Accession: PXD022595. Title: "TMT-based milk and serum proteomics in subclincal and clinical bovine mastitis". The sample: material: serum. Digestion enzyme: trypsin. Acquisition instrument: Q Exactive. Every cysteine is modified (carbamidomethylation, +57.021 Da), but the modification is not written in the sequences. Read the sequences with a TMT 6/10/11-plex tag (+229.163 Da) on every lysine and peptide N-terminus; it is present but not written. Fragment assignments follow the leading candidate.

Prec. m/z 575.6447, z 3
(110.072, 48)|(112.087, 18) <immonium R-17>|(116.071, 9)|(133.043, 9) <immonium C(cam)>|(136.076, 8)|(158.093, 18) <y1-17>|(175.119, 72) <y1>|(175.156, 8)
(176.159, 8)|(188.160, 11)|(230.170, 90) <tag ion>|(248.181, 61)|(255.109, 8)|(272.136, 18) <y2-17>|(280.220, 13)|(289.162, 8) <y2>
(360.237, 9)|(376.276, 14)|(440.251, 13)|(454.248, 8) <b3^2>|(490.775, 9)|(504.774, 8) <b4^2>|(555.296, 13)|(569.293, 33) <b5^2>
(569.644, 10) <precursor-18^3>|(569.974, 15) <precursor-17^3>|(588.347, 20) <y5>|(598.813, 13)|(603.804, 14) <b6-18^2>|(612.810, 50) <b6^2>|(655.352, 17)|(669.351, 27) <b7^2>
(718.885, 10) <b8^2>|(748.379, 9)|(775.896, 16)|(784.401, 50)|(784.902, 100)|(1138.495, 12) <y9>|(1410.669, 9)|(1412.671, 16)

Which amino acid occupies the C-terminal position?
Arginine [R].

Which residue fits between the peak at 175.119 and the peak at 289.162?
Measured gap 114.043 versus residue mass 114.043: a match to asparagine (N).

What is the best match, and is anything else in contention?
{"KCCTESLVNR": "almost certain, 99%"}

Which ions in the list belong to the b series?
b3, b4, b5, b6, b7 and b8.

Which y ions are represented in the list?
y1, y2, y5 and y9.

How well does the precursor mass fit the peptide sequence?
Error in ppm: +0.4 (calculated m/z 575.6444).